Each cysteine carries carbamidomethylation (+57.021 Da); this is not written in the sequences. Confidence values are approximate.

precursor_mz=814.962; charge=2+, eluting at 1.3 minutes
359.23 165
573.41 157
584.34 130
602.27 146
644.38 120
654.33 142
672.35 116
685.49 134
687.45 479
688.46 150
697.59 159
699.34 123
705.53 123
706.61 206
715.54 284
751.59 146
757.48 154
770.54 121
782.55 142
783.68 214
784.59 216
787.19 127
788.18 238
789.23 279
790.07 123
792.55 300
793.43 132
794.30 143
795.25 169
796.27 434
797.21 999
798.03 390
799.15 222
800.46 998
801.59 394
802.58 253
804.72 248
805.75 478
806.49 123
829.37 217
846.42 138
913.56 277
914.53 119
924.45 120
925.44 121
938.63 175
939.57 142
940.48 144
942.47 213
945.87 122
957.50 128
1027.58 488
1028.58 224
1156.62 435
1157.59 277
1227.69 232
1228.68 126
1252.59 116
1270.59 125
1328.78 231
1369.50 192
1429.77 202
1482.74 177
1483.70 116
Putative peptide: AQTTAENIINTLVIK - 0.65 or AQTTAENIINTIVIK - 0.35
Observed mass: 1627.909 Da
Fragment ions (top candidate):
* 359.23 = y3
* 573.41 = y5
* 602.27 = b6
* 687.45 = y6
* 688.46 = y6 isotope
* 699.34 = b7-NH3
* 715.54 = y13^2+
* 800.46 = y7
* 801.59 = y7 isotope
* 805.75 = precursor-H2O^2+
* 829.37 = b8
* 913.56 = y8
* 914.53 = y8 isotope
* 924.45 = b9-H2O
* 925.44 = b9-NH3
* 942.47 = b9
* 1027.58 = y9
* 1028.58 = y9 isotope
* 1156.62 = y10
* 1227.69 = y11
* 1228.68 = y11 isotope
* 1252.59 = b12-H2O
* 1270.59 = b12
* 1328.78 = y12
* 1429.77 = y13
* 1482.74 = b14
* 1483.70 = b14 isotope

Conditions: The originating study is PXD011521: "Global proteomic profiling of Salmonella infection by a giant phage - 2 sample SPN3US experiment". Protein cleavage by trypsin. Which instrument? LTQ Orbitrap Velos. Fragment tolerance: 0.5 m/z.